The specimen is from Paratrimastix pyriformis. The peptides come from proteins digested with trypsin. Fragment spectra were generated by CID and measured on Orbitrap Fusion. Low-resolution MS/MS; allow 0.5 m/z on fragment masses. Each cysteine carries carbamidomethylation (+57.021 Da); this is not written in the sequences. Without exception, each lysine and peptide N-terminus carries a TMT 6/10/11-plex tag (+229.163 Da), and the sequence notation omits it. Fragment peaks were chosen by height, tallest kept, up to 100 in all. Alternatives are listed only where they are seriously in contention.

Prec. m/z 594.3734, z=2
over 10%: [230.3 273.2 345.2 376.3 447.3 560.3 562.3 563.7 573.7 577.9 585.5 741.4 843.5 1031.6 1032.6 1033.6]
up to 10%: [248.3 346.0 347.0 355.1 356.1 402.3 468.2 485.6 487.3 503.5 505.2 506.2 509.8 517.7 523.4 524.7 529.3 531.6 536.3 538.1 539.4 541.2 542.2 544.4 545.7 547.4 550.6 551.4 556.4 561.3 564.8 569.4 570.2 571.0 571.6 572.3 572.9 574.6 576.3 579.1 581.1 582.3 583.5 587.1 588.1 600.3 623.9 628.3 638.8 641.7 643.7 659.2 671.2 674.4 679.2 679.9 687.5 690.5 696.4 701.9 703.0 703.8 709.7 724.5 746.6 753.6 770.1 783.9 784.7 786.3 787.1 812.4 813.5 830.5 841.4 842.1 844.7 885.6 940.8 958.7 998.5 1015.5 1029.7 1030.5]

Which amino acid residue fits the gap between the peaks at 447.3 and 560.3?
The distance between the peaks is 113.0, which fits the residue mass of leucine or isoleucine (L/I), 113.1.

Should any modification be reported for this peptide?
Negative.

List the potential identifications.
DPSVLAK
Assignment confidence: secure, 99%
Next best: n/a

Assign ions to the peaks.
- y1 +K, 376.3
- y2 +A, 447.3
- y3 +L, 560.3
- y5 +SV, 746.6
- y6 +P, 843.5
- b1 +D, 345.2
- b3 +PS, 529.3
- b4 +V, 628.3
- b5 +L, 741.4
- b6 +A, 812.4
- prec-H2O^2, 585.5
- y3 M+1, 561.3
- b6 M+1, 813.5
- y6 M+1, 844.7

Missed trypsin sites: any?
Missed sites: 0.

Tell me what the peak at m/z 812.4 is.
You are looking at b6 at m/z 812.4, which corresponds to the first 6 residues (DPSVLA), charge 1+.

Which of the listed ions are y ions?
y1, y2, y3, y5 and y6.